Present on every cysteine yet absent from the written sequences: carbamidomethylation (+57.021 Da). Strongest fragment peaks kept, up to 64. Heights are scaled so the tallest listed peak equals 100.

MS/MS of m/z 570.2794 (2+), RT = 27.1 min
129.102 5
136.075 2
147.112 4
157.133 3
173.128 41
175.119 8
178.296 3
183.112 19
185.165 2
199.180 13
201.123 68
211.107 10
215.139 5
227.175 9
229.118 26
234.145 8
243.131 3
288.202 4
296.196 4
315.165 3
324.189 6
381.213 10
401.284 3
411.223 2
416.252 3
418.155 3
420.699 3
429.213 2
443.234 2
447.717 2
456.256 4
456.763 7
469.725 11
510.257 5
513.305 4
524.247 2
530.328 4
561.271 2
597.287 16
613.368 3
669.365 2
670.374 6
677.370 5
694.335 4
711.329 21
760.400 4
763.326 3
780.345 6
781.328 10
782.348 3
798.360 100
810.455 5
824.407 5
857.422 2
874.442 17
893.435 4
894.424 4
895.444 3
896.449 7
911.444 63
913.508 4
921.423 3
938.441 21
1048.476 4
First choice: EVISNSEFSK
Posterior probability: 0.99
PTMs: none; Molecular formula: C49H78N12O19; Calculated monoisotopic mass: 1138.5506 Da; Matched intensity: 59%; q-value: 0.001; Residues the ladder does not order: E1-V2
Ions assigned: 129.102 = y1-H2O, 147.112 = y1, 201.123 = a2, 211.107 = b2-H2O, 229.118 = b2, 234.145 = y2, 315.165 = ISN internal, 324.189 = b3-H2O, 381.213 = y3, 411.223 = b4-H2O, 418.155 = SNSE internal, 447.717 = y8-NH3^2+, 510.257 = y4, 561.271 = parent-H2O^2+, 597.287 = y5, 711.329 = y6, 780.345 = y7-H2O, 781.328 = y7-NH3, 798.360 = y7, 893.435 = y8-H2O, 894.424 = y8-NH3, 911.444 = y8

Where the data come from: Protein digestion was performed with trypsin. Acquisition: HCD on LTQ Orbitrap Elite.